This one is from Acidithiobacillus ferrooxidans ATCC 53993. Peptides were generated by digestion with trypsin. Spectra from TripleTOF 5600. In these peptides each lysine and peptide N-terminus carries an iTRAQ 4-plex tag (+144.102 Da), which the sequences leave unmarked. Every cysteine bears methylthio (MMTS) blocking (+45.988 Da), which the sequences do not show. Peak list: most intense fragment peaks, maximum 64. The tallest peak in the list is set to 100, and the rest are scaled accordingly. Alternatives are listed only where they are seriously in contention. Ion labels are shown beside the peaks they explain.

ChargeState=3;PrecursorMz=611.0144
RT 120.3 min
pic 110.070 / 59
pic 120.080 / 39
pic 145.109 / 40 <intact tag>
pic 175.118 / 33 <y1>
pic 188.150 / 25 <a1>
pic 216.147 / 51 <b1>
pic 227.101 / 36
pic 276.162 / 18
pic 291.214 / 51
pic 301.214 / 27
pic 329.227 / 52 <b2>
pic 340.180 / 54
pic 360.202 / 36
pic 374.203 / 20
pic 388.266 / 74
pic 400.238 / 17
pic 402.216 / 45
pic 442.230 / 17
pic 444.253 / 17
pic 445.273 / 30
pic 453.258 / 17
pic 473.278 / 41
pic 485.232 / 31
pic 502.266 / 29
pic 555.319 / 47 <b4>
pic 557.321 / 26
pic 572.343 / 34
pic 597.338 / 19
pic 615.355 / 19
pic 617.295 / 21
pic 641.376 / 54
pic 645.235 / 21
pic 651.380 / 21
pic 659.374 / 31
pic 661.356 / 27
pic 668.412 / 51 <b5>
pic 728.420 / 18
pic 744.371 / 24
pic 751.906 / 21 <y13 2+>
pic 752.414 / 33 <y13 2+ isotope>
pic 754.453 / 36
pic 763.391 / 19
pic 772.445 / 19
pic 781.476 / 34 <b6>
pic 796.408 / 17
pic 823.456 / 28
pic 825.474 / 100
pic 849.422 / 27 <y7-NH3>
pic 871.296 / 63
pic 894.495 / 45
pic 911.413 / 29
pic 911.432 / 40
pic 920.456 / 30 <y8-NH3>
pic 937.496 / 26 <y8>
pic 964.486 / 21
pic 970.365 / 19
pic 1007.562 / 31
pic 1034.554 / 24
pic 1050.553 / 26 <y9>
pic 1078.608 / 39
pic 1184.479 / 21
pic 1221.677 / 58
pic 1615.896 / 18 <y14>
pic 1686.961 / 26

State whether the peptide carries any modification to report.
No reportable modification.

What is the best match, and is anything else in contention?
1) ALPELILASTSPYRR (confident)

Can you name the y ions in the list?
y1, y8, y9, y13 and y14.

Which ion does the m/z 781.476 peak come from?
The m/z 781.476 peak is b6, meaning the first 6 residues (ALPELI), charge 1+.

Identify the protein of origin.
7-methyl-GTP pyrophosphatase (maf, A0A2W1KQG0), residues 2 to 16.

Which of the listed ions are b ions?
b1, b2, b4, b5 and b6.